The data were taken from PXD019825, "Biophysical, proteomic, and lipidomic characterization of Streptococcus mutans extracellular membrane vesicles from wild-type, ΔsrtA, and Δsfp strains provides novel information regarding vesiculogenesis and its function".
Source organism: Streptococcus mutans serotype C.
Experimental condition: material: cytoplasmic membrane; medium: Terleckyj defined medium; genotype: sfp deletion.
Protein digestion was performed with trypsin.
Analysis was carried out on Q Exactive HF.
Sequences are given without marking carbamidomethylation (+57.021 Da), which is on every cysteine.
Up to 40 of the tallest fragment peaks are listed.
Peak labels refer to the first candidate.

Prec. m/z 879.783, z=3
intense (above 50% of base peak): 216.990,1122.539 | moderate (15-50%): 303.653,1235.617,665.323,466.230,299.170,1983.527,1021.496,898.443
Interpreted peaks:
ion	m/z
y4	466.230
y6 +AQ	665.323
y9 +DQL	1021.496
y10 +T	1122.539
y11 +L	1235.617
Peptide candidates:
#1 YDIPISEGSDLVILTDQLAQGFDK [0.60]